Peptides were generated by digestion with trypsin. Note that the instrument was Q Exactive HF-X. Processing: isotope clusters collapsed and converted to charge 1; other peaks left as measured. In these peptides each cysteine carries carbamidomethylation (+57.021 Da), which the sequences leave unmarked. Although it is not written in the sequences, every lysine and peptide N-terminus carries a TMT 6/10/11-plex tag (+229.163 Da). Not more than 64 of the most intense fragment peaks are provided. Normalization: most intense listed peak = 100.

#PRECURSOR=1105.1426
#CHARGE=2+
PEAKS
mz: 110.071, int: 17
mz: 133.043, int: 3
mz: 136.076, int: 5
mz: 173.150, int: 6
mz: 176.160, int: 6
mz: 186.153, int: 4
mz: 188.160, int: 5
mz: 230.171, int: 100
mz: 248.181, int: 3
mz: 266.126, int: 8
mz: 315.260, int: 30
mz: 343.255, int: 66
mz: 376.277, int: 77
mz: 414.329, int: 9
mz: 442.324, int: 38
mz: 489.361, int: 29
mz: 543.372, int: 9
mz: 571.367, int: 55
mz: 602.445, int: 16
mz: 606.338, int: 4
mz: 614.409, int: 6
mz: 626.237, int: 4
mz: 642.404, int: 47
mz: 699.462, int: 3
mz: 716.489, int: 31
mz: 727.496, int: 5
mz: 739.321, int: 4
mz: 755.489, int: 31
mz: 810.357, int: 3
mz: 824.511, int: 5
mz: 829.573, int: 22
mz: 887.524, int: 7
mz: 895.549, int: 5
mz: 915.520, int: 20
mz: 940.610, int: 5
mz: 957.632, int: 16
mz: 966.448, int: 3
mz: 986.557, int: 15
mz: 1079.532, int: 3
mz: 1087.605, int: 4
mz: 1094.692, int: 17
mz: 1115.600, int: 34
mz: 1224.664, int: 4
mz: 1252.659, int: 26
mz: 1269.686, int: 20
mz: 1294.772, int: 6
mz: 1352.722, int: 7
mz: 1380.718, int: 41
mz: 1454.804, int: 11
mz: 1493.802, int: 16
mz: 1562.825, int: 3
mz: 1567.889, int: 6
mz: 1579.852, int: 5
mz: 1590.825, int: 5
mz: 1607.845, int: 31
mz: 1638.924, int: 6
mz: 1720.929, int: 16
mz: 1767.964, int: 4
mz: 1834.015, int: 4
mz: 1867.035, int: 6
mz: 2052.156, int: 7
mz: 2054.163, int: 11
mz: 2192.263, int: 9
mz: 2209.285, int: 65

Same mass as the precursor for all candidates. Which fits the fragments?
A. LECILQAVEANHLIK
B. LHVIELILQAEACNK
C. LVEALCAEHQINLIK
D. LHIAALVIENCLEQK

C; LVEALCAEHQINLIK. Tally of matched b and y ions: 9 for A, 4 for B, 27 for C and 4 for D.

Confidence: 99%
Fragment annotation: 230.171 [intact tag]; 376.277 [y1]; 343.255 [b1]; 2209.285 [precursor]; 571.367 [b3]; 642.404 [b4]; 1380.718 [b10]; 442.324 [b2]; 1115.600 [b8]; 716.489 [y4]; 755.489 [b5]; 1607.845 [b12]; 315.260 [a1]; 489.361 [y2]; 1252.659 [b9]; 829.573 [y5]; 915.520 [b6]; 110.071 [imm(H)]; 1094.692 [y7]; 602.445 [y3]; 1493.802 [b11]; 1720.929 [b13]; 957.632 [y6]; 986.557 [b7]; 1454.804 [y10]; 414.329 [a2]; 543.372 [a3]; 266.126 [internal HQ]; 1352.722 [a10]; 887.524 [a6]; 1294.772 [y9]; 614.409 [a4]; 1567.889 [y11]; 1638.924 [y12]; 1867.035 [y14]; 940.610 [y6-NH3]; 727.496 [a5]; 1590.825 [b12-NH3]; 1579.852 [a12]; 1834.015 [b14]; 1087.605 [a8]; 1767.964 [y13]; 1224.664 [a9]; 133.043 [imm(C(cam))]; 699.462 [y4-NH3]